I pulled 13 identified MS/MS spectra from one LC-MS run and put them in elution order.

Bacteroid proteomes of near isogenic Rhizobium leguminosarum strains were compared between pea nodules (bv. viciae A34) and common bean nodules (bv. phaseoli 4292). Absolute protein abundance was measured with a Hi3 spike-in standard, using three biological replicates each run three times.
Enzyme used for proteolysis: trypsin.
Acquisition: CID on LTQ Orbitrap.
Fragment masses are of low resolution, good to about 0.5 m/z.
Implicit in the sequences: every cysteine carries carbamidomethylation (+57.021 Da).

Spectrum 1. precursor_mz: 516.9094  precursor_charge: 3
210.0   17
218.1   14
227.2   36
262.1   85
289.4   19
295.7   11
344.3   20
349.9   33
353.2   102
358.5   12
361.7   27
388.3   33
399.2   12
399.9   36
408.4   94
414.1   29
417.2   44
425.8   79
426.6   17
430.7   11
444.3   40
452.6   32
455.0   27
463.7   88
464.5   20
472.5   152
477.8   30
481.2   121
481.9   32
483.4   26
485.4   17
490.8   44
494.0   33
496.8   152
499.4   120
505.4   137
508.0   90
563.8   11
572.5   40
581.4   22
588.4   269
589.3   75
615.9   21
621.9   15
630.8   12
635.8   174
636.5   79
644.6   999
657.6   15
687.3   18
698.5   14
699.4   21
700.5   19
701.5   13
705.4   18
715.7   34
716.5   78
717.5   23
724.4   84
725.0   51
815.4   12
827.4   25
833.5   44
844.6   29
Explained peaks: y4 at 388.3, y6 at 588.4, y7 at 716.5, y8 at 844.6, y11 2+ at 615.9, y12 2+ at 644.6, y13 2+ at 724.4, b2 at 262.1, b6 2+ at 353.2, b7 at 833.5, b8 2+ at 481.2, b10 2+ at 581.4, y5-H2O at 499.4, b7-H2O 2+ at 408.4, b8-H2O 2+ at 472.5, b9-H2O 2+ at 508.0, y6 isotope at 589.3, y7 isotope at 717.5
Putative peptide: TCGRDDQQAEVAAK (near certain, 99%)
PTMs: only the fixed ones; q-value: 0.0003

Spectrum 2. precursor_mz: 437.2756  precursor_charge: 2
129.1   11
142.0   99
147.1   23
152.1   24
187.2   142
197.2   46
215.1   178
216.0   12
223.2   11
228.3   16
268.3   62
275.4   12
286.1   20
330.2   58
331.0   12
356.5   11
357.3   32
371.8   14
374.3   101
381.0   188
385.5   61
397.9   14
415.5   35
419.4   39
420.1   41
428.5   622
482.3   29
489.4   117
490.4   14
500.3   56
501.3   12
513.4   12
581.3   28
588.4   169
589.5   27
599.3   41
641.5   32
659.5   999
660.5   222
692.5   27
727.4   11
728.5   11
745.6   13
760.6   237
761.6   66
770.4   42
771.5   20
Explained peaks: y1 at 147.1, y3 at 374.3, y4 at 489.4, y5 at 588.4, y6 at 659.5, y6 2+ at 330.2, y7 at 760.6, y7 2+ at 381.0, b2 at 215.1, b5 at 500.3, b6 at 599.3, y6-H2O at 641.5, b2-H2O at 197.2, b3-H2O at 268.3, b5-H2O at 482.3, b6-H2O at 581.3, a2 at 187.2, precursor-H2O 2+ at 428.5, y4 isotope at 490.4, b5 isotope at 501.3, y5 isotope at 589.5, y6 isotope at 660.5, y7 isotope at 761.6
Putative peptide: ITAVDVKK (near certain, 99%)
PTMs: none; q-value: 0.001

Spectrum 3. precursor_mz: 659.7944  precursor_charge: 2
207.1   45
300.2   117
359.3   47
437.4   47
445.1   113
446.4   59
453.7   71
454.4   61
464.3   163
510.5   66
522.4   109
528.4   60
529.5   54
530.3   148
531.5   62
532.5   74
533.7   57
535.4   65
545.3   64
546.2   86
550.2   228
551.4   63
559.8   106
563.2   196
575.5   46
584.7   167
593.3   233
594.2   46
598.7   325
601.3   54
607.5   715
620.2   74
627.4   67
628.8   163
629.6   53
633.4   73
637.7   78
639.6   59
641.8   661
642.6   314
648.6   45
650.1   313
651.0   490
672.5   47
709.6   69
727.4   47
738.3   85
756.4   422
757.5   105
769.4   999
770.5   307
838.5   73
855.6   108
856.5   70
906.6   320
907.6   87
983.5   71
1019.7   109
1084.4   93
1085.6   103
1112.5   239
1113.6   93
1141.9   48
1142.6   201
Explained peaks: y5 at 593.3, y6 at 756.4, y9 at 1084.4, b5 at 563.2, b8 at 983.5, b9 at 1112.5, b10 2+ at 607.5, y6-H2O at 738.3, b5-H2O at 545.3, b5-NH3 at 546.2, a5 at 535.4, y4 or b4 at 464.3, y7 or b7 at 855.6, precursor-H2O 2+ at 651.0, y5 isotope at 594.2, y6 isotope at 757.5, b9 isotope at 1113.6
Putative peptide: YANDVYEKETS (near certain, 99%)
PTMs: none; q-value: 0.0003

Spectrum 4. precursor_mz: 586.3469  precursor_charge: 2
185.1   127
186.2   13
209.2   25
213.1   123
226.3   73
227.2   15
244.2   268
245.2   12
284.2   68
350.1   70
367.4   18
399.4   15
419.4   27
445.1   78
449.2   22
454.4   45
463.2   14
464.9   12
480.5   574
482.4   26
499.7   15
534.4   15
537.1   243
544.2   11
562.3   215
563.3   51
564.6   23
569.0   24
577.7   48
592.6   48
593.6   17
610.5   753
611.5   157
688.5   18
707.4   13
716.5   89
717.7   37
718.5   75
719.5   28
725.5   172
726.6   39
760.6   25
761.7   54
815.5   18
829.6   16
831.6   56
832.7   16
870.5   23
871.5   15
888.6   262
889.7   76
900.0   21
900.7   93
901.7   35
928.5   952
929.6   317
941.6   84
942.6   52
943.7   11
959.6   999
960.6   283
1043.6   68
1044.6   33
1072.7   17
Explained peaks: y2 at 244.2, y4 at 454.4, y5 at 610.5, y6 at 725.5, y7 at 888.6, y8 at 959.6, y8 2+ at 480.5, y9 2+ at 537.1, b2 at 213.1, b3 at 284.2, b5 at 562.3, b6 at 718.5, b7 at 815.5, b8 at 928.5, y2-H2O at 226.3, y7-H2O at 870.5, y8-H2O at 941.6, a4 at 419.4, a8 at 900.7, b5 isotope at 563.3, y5 isotope at 611.5, b6 isotope at 719.5, y6 isotope at 726.6, y7 isotope at 889.7, b8 isotope at 929.6, y8 isotope at 960.6
Putative peptide: VIAYDRPIPK (near certain, 99%)
PTMs: none; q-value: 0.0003

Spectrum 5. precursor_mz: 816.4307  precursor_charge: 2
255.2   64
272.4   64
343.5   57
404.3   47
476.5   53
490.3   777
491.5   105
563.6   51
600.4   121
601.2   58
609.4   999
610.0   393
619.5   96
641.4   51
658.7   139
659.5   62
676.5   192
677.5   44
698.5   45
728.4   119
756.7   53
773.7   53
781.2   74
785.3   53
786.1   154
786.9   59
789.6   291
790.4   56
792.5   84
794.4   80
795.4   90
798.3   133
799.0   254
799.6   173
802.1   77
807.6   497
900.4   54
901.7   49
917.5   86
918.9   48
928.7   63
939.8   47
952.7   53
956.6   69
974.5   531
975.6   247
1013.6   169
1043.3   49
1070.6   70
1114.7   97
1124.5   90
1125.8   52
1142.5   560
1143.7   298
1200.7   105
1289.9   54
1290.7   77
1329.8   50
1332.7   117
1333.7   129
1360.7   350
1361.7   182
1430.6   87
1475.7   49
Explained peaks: y2 at 272.4, y3 at 343.5, y4 at 490.3, y5 at 619.5, y6 at 676.5, y7 at 789.6, y8 at 917.5, y9 at 974.5, y11 2+ at 609.4, y14 2+ at 781.2, b10 at 1013.6, b11 at 1142.5, b12 at 1289.9, b13 at 1360.7, y2-NH3 at 255.2, y8-NH3 at 900.4, y11-NH3 at 1200.7, y11-H2O 2+ at 600.4, y12-NH3 at 1329.8, y13-NH3 at 1430.6, b6-NH3 at 641.4, b7-NH3 at 698.5, b11-H2O at 1124.5, b11-NH3 at 1125.8, a11 at 1114.7, a13 at 1332.7, precursor-H2O 2+ at 807.6, y4 isotope at 491.5, y6 isotope at 677.5, y7 isotope at 790.4, y9 isotope at 975.6, b11 isotope at 1143.7, b13 isotope at 1361.7
Putative peptide: AITESRGQLGEFAPR (near certain, 99%)
PTMs: none; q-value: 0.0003

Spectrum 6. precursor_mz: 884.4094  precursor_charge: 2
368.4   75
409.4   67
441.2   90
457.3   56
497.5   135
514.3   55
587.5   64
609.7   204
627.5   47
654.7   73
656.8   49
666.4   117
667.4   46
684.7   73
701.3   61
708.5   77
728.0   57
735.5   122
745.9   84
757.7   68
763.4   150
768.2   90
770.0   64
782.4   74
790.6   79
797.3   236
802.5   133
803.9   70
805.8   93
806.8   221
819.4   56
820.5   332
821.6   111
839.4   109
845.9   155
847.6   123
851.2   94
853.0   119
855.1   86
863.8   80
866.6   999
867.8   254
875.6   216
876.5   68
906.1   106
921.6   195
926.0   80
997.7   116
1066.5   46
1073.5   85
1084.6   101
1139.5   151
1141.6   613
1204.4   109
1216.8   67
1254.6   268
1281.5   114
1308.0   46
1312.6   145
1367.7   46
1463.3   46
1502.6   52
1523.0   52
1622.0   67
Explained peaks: y7 at 763.4, y8 at 820.5, y9 at 921.6, y10 at 1084.6, y11 at 1141.6, y12 at 1254.6, y14 2+ at 728.0, b5 at 514.3, b6 at 627.5, b8 at 847.6, y8-H2O at 802.5, y10-H2O at 1066.5, b7-H2O at 666.4, a8 at 819.4, precursor-H2O 2+ at 875.6, y8 isotope at 821.6
Putative peptide: ELAAELGYTGDNNDSAK (near certain, 99%)
PTMs: none; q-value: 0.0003

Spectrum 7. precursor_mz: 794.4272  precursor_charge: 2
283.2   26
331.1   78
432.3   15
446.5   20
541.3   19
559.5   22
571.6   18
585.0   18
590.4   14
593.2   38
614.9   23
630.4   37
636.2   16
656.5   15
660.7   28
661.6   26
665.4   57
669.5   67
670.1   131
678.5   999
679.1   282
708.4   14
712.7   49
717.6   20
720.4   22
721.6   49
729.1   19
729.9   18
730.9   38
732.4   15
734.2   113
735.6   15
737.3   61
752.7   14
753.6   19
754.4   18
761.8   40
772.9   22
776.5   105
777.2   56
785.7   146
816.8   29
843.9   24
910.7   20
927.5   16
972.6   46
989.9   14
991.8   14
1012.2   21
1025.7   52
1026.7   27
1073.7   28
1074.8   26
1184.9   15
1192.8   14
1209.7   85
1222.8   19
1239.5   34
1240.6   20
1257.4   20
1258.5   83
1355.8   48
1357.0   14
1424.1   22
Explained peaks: y3 at 331.1, y4 at 446.5, y5 at 559.5, y9 at 972.6, y10 at 1073.7, y12 at 1258.5, y13 at 1355.8, y13 2+ at 678.5, b12-H2O at 1239.5, precursor-H2O 2+ at 785.7, y13 isotope at 1357.0
Putative peptide: MTPGQTGVKEIDALK (near certain, 99%)
PTMs: none; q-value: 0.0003

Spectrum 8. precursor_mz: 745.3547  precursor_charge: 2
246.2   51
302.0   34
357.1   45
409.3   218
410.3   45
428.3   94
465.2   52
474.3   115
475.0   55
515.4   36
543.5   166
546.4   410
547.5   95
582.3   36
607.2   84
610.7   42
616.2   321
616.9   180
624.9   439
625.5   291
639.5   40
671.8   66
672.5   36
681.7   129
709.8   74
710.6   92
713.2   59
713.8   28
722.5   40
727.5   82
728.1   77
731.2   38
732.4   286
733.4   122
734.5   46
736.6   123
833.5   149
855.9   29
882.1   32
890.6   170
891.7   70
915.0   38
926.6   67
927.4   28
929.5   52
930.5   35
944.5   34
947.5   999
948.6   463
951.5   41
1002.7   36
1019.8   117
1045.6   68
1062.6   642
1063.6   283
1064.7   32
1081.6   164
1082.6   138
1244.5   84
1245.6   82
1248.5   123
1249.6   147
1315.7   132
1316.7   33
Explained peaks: y2 at 246.2, y3 at 409.3, y4 at 546.4, y5 at 732.4, y6 at 833.5, y7 at 890.6, y8 at 947.5, y8 2+ at 474.3, y9 at 1062.6, y10 at 1248.5, y10 2+ at 624.9, y11 2+ at 681.7, b4 at 428.3, b5 at 543.5, b9 at 944.5, b10 at 1081.6, b11 at 1244.5, b12 at 1315.7, y8-H2O at 929.5, y9-NH3 at 1045.6, b6-H2O at 582.3, b7-H2O at 639.5, b9-H2O at 926.6, a5 at 515.4, precursor-H2O 2+ at 736.6, y4 isotope at 547.5, y5 isotope at 733.4, y7 isotope at 891.7, y8 isotope at 948.6, b10 isotope at 1082.6, b11 isotope at 1245.6, b12 isotope at 1316.7
Putative peptide: AGIWDGGTWHYAR (near certain, 99%)
PTMs: none; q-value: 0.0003

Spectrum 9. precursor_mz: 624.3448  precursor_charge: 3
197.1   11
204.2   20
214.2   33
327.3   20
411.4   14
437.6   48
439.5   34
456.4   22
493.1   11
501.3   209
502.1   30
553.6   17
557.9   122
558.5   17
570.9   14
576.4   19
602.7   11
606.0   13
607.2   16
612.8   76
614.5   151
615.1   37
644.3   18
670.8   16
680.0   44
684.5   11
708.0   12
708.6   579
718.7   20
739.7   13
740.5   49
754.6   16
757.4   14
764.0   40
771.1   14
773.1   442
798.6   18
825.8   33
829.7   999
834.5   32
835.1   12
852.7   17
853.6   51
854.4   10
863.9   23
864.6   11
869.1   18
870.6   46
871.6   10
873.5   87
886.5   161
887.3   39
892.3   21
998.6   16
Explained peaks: y8 at 873.5, y8 2+ at 437.6, y9 2+ at 501.3, y10 2+ at 557.9, y11 2+ at 614.5, y12 2+ at 680.0, y13 2+ at 708.6, y14 2+ at 773.1, y15 2+ at 829.7, y16 2+ at 886.5, b2 at 214.2, b4 at 456.4, b8 at 870.6, b15 2+ at 834.5, y14-H2O 2+ at 764.0, b7-NH3 at 740.5, b8-NH3 at 853.6, b8-NH3 isotope at 854.4, b8 isotope at 871.6
Putative peptide: VNLEGMILKPNMVIDGK (near certain, 99%)
PTMs: none; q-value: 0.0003

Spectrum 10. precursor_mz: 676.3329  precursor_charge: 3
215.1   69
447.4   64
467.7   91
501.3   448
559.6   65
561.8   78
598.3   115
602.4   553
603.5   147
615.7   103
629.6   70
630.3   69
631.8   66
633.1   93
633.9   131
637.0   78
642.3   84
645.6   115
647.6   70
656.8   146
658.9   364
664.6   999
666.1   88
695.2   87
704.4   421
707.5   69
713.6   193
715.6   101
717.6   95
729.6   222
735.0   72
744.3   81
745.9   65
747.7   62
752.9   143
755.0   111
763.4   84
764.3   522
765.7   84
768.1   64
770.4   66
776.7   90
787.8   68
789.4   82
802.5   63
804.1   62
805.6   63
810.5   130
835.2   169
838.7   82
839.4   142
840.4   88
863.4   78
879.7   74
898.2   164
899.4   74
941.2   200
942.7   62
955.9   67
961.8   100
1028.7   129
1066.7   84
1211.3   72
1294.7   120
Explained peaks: y4 at 501.3, y5 at 602.4, y6 at 715.6, y10 2+ at 559.6, y11 2+ at 633.1, y14 2+ at 776.7, b2 at 215.1, b7 at 763.4, b12 2+ at 656.8, b13 2+ at 713.6, b14 2+ at 764.3, b17 2+ at 941.2, y16-H2O 2+ at 898.2, b6-H2O at 630.3, b12-H2O at 1294.7, b13-H2O 2+ at 704.4, b14-H2O 2+ at 755.0, y5 isotope at 603.5
Putative peptide: VDNFTADFATETLTPAWK (very likely, 90%)
PTMs: none; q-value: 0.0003

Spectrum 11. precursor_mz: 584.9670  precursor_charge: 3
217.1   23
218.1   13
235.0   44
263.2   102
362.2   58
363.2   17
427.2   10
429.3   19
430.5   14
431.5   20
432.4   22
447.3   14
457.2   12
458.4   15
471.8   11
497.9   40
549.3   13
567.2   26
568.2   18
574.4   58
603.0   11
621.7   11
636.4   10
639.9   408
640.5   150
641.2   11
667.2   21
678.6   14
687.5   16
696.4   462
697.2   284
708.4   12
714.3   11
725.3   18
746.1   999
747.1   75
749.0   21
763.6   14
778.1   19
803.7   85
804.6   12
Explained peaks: y3 at 432.4, y10 2+ at 574.4, y11 2+ at 639.9, y12 2+ at 696.4, y13 2+ at 746.1, y13 3+ at 497.9, y14 2+ at 803.7, b2 at 263.2, b3 at 362.2, a2 at 235.0, b3 isotope at 363.2
Putative peptide: FDVIMDALSITDERK (very likely, 90%)
PTMs: none; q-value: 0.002

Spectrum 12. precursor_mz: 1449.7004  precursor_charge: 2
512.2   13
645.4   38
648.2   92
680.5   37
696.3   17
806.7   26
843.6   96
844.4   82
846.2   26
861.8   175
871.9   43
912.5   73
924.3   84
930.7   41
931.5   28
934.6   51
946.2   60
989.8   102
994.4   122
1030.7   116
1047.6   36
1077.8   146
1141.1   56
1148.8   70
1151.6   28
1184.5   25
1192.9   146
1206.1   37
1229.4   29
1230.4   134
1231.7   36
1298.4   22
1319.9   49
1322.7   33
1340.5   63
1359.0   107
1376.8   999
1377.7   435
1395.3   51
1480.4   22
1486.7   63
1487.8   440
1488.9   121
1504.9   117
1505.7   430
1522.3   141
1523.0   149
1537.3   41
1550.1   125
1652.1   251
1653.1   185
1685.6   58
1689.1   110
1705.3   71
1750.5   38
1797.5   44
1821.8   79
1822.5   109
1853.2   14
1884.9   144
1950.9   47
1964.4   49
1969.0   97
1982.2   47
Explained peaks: y5 at 645.4, y7 at 843.6, y8 at 930.7, y9 at 1077.8, y10 at 1192.9, y12 at 1376.8, y13 at 1504.9, y14 at 1652.1, b10 at 1047.6, b11 at 1148.8, b14 at 1523.0, b17 at 1821.8, b18 at 1969.0, y12-H2O at 1359.0, y13-NH3 at 1487.8, b10-NH3 at 1030.7, b14-NH3 at 1505.7, b18-H2O at 1950.9, y8 isotope at 931.5, y12 isotope at 1377.7, y13-NH3 isotope at 1488.9, y14 isotope at 1653.1
Putative peptide: LGNGQEFDGETVFQPSDFSPTPLFLR (very likely, 90%)
PTMs: none; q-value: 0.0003

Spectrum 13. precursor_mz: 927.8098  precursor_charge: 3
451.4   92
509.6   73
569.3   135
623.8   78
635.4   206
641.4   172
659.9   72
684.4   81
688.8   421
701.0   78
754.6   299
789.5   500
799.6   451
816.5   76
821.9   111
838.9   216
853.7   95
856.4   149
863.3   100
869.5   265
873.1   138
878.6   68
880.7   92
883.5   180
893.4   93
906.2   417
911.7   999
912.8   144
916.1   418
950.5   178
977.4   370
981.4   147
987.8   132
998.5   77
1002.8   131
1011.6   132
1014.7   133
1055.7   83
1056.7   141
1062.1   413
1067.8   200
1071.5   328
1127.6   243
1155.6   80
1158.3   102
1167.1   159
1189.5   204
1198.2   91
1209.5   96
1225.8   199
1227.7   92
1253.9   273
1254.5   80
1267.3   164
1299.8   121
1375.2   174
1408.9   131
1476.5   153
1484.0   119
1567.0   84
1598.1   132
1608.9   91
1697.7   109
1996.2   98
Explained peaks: y5 at 635.4, y7 at 911.7, y8 at 998.5, y11 at 1299.8, y15 2+ at 821.9, y19 2+ at 1014.7, y20 2+ at 1071.5, b7 at 641.4, b8 at 754.6, b13 at 1253.9, b17 at 1598.1, b17 2+ at 799.6, b24 2+ at 1198.2, y9-H2O at 1067.8, y20-H2O 2+ at 1062.1, b24-H2O 2+ at 1189.5, y7 isotope at 912.8
Putative peptide: LGGAENVLSDSPLSAADVSSFETFIVR (very likely, 90%)
PTMs: none; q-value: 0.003